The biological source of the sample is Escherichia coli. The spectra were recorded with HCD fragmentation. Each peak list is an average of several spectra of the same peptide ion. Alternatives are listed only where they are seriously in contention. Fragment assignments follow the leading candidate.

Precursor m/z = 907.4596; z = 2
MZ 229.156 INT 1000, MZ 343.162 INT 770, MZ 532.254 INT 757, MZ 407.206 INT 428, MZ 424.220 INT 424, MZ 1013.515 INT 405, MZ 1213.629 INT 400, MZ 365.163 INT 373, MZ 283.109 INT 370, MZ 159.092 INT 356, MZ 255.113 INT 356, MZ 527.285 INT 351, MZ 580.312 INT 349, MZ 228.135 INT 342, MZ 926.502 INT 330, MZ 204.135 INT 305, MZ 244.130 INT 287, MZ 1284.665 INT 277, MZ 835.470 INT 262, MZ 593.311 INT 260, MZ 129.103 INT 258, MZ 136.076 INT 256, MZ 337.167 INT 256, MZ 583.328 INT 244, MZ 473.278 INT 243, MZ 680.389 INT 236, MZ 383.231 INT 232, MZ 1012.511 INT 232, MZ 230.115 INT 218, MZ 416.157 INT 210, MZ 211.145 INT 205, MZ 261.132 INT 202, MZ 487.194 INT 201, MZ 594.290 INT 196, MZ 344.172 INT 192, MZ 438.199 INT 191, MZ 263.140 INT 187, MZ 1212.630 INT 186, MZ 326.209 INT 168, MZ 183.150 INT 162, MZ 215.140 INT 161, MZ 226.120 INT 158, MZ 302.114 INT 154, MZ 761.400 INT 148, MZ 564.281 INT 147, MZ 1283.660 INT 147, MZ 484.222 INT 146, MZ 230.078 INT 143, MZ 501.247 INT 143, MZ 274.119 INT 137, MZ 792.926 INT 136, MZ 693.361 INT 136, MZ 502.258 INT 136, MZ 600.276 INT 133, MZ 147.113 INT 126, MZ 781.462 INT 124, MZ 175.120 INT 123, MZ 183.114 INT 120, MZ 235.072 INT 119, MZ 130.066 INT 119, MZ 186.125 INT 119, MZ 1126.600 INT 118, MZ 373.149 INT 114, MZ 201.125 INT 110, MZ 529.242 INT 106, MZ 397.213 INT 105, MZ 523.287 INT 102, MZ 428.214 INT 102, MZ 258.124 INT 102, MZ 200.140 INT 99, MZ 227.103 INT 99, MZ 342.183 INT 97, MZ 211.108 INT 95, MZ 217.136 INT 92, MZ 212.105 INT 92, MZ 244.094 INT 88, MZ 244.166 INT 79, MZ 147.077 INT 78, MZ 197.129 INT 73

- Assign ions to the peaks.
  y1 +K (147.11) | y2 +G (204.14) | y4 +GY (424.22) | y5 +V (523.29) | y6 +G (580.31) | y9 +GVV (835.47) | b2 +IN (228.14) | b3 +D (343.16) | b4 +W (529.24) | b5 +A (600.28) | y1-H2O (129.10) | y2-H2O (186.13) | b2-NH3 (211.11) | a2 (200.14) | a4 (501.25) | DWA internal (373.15) | NDW internal (416.16) | NDWA internal (487.19) | imm Y (136.08) | imm W (159.09)

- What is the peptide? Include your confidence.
  INDWASIY(ox)GVVGVGYGK 0.99

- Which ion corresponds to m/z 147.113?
  m/z 147.113 is due to y1, that is, the last residue (K), charge 1+.